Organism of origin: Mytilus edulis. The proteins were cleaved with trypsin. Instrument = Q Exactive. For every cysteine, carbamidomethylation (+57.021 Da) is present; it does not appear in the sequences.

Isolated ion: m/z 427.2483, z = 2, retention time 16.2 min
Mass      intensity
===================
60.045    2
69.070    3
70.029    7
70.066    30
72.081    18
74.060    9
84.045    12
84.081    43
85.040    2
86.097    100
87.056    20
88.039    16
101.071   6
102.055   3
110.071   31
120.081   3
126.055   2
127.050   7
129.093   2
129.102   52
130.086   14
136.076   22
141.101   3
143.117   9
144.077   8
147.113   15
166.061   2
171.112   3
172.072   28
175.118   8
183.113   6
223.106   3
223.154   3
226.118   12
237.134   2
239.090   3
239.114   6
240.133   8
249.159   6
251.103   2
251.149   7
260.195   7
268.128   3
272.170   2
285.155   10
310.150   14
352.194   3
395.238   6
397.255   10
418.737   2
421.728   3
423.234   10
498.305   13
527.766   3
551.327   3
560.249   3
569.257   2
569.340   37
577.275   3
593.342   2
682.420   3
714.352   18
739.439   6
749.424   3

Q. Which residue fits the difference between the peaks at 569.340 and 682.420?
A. Spacing 113.080 -> leucine or isoleucine (L/I), residue mass 113.084.

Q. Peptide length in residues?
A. Its length is 8 residues.

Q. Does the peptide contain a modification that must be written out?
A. No, there is none to report.

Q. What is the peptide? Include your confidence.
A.
1) NGLATHLK (almost certain, 99%)

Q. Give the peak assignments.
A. 74.060 imm. T, 84.081 imm. K-NH3, 86.097 imm. L/I, 87.056 a1, 110.071 imm. H, 129.102 y1-H2O, 130.086 y1-NH3, 143.117 int GL-CO, 144.077 a2, 147.113 y1, 171.112 int GL, 172.072 b2, 223.154 int HL-CO, 239.114 int TH, 251.149 int HL, 260.195 y2, 268.128 b3-NH3, 285.155 b3, 310.150 int ATH, 397.255 y3, 418.737 prec-NH3++, 423.234 int LATH, 498.305 y4, 551.327 y5-H2O, 569.340 y5, 577.275 b6-NH3, 682.420 y6, 739.439 y7

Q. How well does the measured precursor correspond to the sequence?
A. The calculated m/z is 427.2482, so the error is +0.3 ppm.

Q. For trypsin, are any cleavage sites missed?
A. The peptide contains none.